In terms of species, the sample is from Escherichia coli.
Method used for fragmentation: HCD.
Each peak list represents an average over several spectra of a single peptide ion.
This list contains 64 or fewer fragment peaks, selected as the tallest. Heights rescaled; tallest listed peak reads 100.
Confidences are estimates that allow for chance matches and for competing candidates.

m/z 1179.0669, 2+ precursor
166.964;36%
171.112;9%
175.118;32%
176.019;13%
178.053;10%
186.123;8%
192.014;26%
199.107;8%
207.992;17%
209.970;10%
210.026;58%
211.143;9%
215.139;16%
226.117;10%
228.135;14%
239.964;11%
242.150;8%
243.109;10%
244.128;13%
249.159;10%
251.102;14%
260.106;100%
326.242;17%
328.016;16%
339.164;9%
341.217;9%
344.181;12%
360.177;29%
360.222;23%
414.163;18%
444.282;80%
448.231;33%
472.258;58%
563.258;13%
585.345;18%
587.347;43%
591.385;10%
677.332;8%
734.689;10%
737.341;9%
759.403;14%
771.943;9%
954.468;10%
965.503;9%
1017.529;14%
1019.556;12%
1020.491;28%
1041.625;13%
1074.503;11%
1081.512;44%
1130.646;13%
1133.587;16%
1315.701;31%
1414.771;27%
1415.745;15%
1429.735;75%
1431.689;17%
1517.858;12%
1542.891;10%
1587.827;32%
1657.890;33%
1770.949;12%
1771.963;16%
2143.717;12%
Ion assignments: 175.118 (y1); 448.231 (y4); 563.258 (y5); 1020.491 (y10); 1133.587 (y11); 1429.735 (y14); 251.102 (b2); 414.163 (b3); 228.135 (internal LGG)
Candidate: SYYIN(+0.98)QGTPAQLGGMLVDMAAR
Reliability: 0.90
Other candidates: nothing close
Modified residues: deamidation on N5 | Chemical formula: C102H161N27O33S2 | Theoretical neutral mass: 2356.1192 Da | Explained intensity: 18% | Protein match: Autoinducer 2-binding protein LsrB (lsrB, P76142) | Position in protein: 125-146 | Stretches of unproven order: S1-Y2, I4-T8, P9-Q11, G13-V17, M19-A21